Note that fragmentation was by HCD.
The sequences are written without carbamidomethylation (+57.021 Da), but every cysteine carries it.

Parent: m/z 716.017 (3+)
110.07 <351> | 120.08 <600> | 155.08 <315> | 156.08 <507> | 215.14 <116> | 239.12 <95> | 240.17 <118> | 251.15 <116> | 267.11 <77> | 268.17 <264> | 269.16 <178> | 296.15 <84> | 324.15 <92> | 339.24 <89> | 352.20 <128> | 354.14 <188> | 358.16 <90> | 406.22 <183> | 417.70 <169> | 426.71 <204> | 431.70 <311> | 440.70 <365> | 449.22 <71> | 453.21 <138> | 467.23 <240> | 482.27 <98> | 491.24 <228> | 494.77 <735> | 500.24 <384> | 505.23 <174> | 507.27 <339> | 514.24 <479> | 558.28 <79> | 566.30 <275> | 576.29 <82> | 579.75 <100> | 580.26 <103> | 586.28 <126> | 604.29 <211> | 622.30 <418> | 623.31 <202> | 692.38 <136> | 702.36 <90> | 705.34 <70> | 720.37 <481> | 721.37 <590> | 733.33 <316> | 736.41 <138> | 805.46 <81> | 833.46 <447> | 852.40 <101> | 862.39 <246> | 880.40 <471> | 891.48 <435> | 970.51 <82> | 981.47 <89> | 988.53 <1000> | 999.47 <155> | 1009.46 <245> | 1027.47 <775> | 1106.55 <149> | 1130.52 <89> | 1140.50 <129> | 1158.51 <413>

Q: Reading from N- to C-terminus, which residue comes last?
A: Histidine [H].

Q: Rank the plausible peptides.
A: ELSHHEFFMPGLVDTHIH
Match confidence: almost certain
Could also be: none in contention

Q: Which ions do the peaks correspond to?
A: 110.07 -> Imm-H, 120.08 -> Imm-F, 155.08 -> int. PG, 156.08 -> y1, 215.14 -> a2, 239.12 -> int. TH, 251.15 -> y2-H2O, 267.11 -> int. HE, 268.17 -> int. PGL, 269.16 -> y2, 352.20 -> int. THI, 354.14 -> int. DTH, 358.16 -> b6-H2O(2+), 406.22 -> y3, 431.70 -> b7-H2O(2+), 440.70 -> b7(2+), 449.22 -> b4-H2O, 453.21 -> int. VDTH, 467.23 -> b4, 482.27 -> int. PGLVD, 494.77 -> y9(2+), 505.23 -> b8-H2O(2+), 507.27 -> y4, 514.24 -> b8(2+), 576.29 -> a5, 579.75 -> b9(2+), 586.28 -> b5-H2O, 604.29 -> b5, 622.30 -> y5, 705.34 -> a6, 721.37 -> y6, 733.33 -> b6, 852.40 -> a7, 862.39 -> b7-H2O, 880.40 -> b7, 891.48 -> y8, 970.51 -> y9-H2O, 988.53 -> y9, 1009.46 -> b8-H2O, 1027.47 -> b8, 1130.52 -> a9, 1140.50 -> b9-H2O, 1158.51 -> b9

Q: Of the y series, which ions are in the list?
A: y1, y2, y3, y4, y5, y6, y8 and y9.

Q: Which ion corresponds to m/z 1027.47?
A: m/z 1027.47 is labelled b8, which refers to the first 8 residues (ELSHHEFF), charge 1+.

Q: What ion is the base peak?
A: The ion y9 accounts for m/z 988.53: the last 9 residues (PGLVDTHIH), charge 1+.